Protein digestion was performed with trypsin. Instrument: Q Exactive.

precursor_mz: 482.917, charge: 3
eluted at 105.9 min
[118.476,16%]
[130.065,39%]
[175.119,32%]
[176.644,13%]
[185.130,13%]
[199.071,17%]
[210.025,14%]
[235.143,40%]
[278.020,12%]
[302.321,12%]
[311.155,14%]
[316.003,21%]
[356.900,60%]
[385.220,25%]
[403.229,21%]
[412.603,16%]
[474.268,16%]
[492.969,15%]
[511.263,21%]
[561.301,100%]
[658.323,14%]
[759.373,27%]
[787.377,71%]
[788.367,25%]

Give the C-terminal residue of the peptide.
Arginine [R].

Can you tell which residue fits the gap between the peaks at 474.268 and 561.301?
A difference of 87.033 is observed; it matches serine (S), residue mass 87.032.

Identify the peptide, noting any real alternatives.
- RLDWSEVSALDR: 0.99

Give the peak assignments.
175.119 y1
185.130 int. AL
385.220 b3
403.229 y3
474.268 y4
561.301 y5
658.323 b5
787.377 b6

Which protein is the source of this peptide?
Uncharacterized protein (CHLREDRAFT_94580, A0ABF7PHH5), residues 102 to 113.

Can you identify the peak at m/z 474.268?
mz=474.268; ion=y4; description=the last 4 residues (ALDR), charge 1+

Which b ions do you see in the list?
b3, b5 and b6.